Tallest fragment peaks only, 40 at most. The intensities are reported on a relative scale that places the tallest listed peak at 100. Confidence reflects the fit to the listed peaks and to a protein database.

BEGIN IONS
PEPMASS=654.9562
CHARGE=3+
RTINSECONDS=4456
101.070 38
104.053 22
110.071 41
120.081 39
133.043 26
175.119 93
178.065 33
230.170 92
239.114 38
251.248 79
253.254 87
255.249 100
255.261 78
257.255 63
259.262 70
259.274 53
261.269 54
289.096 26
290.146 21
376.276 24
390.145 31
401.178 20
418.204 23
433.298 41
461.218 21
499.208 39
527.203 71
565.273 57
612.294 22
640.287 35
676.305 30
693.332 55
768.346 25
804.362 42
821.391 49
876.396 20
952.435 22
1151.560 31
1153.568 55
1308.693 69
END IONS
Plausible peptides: {"C[Carbamidomethyl]QTHIQNEMQQFQDR": "99%"}
Monoisotopic mass: 1961.8472 Da
Matched intensity: 45%
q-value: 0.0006
Taxon: Mytilus galloprovincialis
Neutral mass: 1961.847 Da
What each peak is: 175.119 [y1+], 290.146 [y2+], 418.204 [y3+], 565.273 [y4+], 693.332 [y5+], 821.391 [y6+], 952.435 [y7+], 289.096 [b2+], 390.145 [b3+], 527.203 [b4+], 640.287 [b5+], 768.346 [b6+], 401.178 [y3-NH3+], 676.305 [y5-NH3+], 804.362 [y6-NH3+], 133.043 [a1+], 499.208 [a4+], 612.294 [a5+], 101.070 [imm(Q)], 104.053 [imm(M)], 110.071 [imm(H)], 120.081 [imm(F)]

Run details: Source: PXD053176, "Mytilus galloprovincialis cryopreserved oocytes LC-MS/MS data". The sample was sourced from Mytilus galloprovincialis. The sample: material: oocytes; multiplexed conditions: seawater control, DMSO 1.5 M, ethylene glycol 1.5 M, each cryoprotectant with flash freezing or monitored slow freezing; fraction: 1. Protein digestion was performed with trypsin. Instrument of acquisition: LTQ Orbitrap Elite.